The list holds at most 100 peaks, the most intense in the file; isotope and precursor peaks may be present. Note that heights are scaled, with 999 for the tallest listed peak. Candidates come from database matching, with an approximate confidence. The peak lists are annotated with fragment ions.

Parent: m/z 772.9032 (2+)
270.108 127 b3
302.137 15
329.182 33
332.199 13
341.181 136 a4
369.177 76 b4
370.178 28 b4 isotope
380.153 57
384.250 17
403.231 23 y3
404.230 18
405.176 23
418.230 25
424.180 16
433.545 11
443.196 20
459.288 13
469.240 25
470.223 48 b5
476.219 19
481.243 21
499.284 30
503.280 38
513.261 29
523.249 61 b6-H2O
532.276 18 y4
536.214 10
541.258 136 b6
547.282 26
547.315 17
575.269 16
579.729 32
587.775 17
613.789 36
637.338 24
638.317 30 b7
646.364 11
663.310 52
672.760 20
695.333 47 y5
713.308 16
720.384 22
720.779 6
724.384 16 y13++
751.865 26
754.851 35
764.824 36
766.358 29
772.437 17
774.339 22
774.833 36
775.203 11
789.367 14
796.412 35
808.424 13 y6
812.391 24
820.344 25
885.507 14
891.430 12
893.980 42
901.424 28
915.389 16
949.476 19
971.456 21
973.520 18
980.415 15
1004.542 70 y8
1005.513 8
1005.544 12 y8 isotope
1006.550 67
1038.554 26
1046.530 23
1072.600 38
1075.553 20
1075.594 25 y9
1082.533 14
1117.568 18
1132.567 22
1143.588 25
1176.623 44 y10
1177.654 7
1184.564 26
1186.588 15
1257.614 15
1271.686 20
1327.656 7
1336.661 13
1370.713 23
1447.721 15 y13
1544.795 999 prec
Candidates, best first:
1) PGDVTAPVLYEVER [confident]
Modified residues: none
Elemental formula: C69H109N17O23
Mass error: +2.3 ppm
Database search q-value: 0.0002
Protein match: Acyl-CoA thioesterase 2 (CCNA_03764, A0A0H3CDZ4)
Neutral mass: 1543.792 Da

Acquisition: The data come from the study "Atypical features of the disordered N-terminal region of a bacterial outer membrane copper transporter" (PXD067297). Sample from Caulobacter vibrioides NA1000. Enzyme: trypsin. Which instrument? timsTOF Pro.